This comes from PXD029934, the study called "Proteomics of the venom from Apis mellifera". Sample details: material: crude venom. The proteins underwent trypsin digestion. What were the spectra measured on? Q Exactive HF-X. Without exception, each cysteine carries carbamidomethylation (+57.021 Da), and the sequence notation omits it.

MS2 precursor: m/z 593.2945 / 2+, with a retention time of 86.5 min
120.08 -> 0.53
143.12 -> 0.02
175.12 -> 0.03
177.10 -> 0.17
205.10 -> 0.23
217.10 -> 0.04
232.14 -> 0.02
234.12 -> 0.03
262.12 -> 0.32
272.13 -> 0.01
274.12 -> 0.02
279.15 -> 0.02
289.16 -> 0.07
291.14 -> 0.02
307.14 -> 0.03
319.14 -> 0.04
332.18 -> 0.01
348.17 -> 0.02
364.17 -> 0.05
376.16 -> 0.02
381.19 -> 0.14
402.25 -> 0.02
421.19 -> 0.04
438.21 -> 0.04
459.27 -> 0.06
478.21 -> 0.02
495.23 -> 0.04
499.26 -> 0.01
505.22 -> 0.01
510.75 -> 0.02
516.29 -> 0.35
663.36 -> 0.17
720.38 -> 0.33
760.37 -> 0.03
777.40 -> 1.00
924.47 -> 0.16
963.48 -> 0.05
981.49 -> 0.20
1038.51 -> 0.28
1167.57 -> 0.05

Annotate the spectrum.
m/z 777.40: y9
m/z 120.08: Imm-F
m/z 516.29: y6
m/z 720.38: y8
m/z 262.12: b3
m/z 1038.51: y12
m/z 205.10: b2
m/z 981.49: y11
m/z 663.36: y7
m/z 177.10: a2
m/z 924.47: y10
m/z 289.16: y3
m/z 459.27: y5
m/z 319.14: int(GGFG)
m/z 175.12: y1
m/z 760.37: y9-17
m/z 234.12: a3
m/z 402.25: y4
m/z 232.14: y2
m/z 505.22: b6-18
m/z 272.13: y3-17
m/z 499.26: y6-17
m/z 332.18: y7^2

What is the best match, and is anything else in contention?
FGGFGGFGGLGGR
Estimated confidence: 99%

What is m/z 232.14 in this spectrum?
You are looking at y2 at m/z 232.14, which corresponds to the last 2 residues (GR), charge 1+.

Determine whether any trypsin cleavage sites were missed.
None present.